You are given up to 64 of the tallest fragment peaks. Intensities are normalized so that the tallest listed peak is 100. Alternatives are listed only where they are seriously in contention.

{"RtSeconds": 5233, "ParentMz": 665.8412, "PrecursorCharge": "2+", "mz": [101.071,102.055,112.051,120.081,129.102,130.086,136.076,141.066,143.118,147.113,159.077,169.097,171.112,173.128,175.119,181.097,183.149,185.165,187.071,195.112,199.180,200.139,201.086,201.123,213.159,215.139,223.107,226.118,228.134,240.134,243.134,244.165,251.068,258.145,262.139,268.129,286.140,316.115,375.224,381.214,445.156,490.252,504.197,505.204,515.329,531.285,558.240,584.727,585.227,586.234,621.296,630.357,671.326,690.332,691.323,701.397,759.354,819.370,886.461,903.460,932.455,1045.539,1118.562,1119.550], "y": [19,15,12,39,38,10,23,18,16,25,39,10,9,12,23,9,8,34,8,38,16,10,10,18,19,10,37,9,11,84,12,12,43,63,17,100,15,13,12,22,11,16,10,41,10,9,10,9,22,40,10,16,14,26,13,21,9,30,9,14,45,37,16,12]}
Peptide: E[+57.0215]VILEAEDIDK
Assignment confidence: low
Lower-ranked matches: [+57.0215]-EVILEAEDIDK (very low)
Source protein: Chlorophyll a-b binding protein, chloroplastic (D9Q98_008852, A0A9D4TIS0) | Position in protein: 240-250 | Species: Chlorella vulgaris | Precursor neutral mass: 1329.668 Da
Fragment matches for the leading candidate:
imm. E 102.055
y1-H2O 129.102
y1-NH3 130.086
y1 147.113
a1 159.077
a2 258.145
y2 262.139
b2-H2O 268.129
b2 286.140
int AED 316.115
y3 375.224
b3-H2O 381.214
int EAED 445.156
y4 490.252
y6 690.332
y7 819.370
y8 932.455
y9 1045.539

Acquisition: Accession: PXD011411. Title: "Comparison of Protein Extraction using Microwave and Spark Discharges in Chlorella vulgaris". Species sampled: Chlorella vulgaris. Experimental condition: material: whole cells; treatment: spark discharge; extract: pellet; time: directly processed. Digestion protease: trypsin. These are HCD spectra acquired on Q Exactive.